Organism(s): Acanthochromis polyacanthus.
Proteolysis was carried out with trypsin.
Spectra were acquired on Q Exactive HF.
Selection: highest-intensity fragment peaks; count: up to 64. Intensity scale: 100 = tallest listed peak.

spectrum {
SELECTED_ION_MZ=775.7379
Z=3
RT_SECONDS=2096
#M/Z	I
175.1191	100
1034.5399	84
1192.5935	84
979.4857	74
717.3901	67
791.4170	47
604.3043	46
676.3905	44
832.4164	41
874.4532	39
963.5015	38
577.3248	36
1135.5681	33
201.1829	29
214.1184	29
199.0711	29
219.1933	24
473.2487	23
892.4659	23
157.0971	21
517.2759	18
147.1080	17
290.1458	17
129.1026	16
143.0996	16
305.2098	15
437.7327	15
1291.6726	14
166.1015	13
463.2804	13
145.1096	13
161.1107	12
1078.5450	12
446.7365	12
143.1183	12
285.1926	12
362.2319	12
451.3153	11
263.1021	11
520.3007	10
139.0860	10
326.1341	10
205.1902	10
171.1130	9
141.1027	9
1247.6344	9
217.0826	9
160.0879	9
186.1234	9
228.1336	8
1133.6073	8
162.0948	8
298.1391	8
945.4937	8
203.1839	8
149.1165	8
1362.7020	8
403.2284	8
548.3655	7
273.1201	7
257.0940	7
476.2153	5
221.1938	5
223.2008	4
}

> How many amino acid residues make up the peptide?
21 residues long.

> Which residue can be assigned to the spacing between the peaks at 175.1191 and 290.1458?
The gap comes to 115.0267. The residue that fits is aspartate (D), residue mass 115.0269.

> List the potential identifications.
1. [iTRAQ8plex]-GTGGVDTAAVGGVFDISNLDR: 99%

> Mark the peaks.
y1 +R = 175.1191 | y2 +D = 290.1458 | y3 +L = 403.2284 | y4 +N = 517.2759 | y5 +S = 604.3043 | y6 +I = 717.3901 | y7 +D = 832.4164 | y8 +F = 979.4857 | y9 +V = 1078.5450 | y10 +G = 1135.5681 | y11 +G = 1192.5935 | y12 +V = 1291.6726 | y13 +A = 1362.7020 | b1 +[iTRAQ8plex]-G = 362.2319 | b2 +T = 463.2804 | b3 +G = 520.3007 | b4 +G = 577.3248 | b5 +V = 676.3905 | b6 +D = 791.4170 | b7 +T = 892.4659 | b8 +A = 963.5015 | b9 +A = 1034.5399 | b10 +V = 1133.6073 | b12 +GG = 1247.6344 | y2-NH3 = 273.1201 | b7-H2O = 874.4532 | b8-H2O = 945.4937 | int GV-CO = 129.1026 | int AV-CO = 143.1183 | int GV = 157.0971 | int AV = 171.1130 | int DT-H2O = 199.0711 | int GGV = 214.1184 | int DT = 217.0826 | int NL = 228.1336 | int FD = 263.1021 | cleaved tag = 305.2098

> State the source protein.
Creatine kinase U-type, mitochondrial (A0A3Q1FIJ3), residues 353 to 373.

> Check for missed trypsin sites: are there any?
No.